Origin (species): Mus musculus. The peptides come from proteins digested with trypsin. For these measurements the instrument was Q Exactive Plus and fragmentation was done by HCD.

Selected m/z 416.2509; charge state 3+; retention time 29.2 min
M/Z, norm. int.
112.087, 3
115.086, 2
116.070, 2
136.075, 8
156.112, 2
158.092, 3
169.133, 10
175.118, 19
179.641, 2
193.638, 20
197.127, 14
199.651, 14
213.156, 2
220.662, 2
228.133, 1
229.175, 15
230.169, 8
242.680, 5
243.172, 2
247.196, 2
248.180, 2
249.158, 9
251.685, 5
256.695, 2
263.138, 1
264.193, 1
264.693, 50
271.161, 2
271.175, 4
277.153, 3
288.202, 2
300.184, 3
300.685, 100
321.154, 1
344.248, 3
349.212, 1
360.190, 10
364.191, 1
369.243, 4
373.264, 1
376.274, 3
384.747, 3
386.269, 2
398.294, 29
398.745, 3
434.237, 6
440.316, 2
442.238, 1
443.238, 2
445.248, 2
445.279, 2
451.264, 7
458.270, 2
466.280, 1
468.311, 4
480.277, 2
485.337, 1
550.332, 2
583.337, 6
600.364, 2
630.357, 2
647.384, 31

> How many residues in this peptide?
It contains 8 residues.

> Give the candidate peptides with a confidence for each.
  [TMT6plex]-RVDPVYIR, probability 0.99

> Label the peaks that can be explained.
112.087 Imm-R-NH3, 136.075 Imm-Y, 158.092 y1-NH3+, 169.133 int. PV-CO, 175.118 y1+, 193.638 b1++, 197.127 int. PV, 230.169 cleaved tag, 243.172 b2++, 249.158 int. YI-CO, 263.138 int. VY, 271.175 y2-NH3+, 277.153 int. YI, 288.202 y2+, 300.685 b3++, 349.212 b4++, 360.190 int. PVY, 386.269 b1+, 398.745 b5++, 434.237 y3-NH3+, 451.264 y3+, 468.311 b2-NH3+, 480.277 b6++, 485.337 b2+, 550.332 y4+, 583.337 b3-NH3+, 600.364 b3+, 630.357 y5-NH3+, 647.384 y5+